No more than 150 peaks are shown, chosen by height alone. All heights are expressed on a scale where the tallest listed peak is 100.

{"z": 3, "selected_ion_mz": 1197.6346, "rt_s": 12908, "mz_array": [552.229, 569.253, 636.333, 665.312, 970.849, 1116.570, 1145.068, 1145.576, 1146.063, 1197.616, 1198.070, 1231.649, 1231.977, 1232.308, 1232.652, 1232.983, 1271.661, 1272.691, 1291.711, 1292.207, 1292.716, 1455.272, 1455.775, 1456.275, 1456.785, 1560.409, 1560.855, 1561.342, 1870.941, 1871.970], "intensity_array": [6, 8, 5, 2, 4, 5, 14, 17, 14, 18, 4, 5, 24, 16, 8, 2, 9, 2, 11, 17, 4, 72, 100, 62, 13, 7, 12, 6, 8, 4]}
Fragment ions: 1271.66 [y12], 636.33 [y12²⁺], 1870.94 [y18], 1291.71 [y24²⁺], 1455.27 [y27²⁺ +PTE], 569.25 [b5], 552.23 [b5-NH3], 665.31 [b6-NH3], 1292.21 [y24²⁺+i], 1292.72 [y24²⁺+2i], 1455.78 [y27²⁺+i], 1456.28 [y27²⁺+2i], 1456.79 [y27²⁺+3i]
Call: ELDNPIPTEPLLFIKPGSC(cam)VVPAEGGFKIPAER
Estimated probability: 60%

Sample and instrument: organism=Pseudomonas putida KT2440. The sample: strain: PaW85 (KT2440 isogenic); material: whole cells; genotype: rluA deletion; medium: M9 glucose + casamino acids; time: mid-log phase. The peptides result from digestion with trypsin. The mass spectrometer used for acquisition was LTQ Orbitrap XL.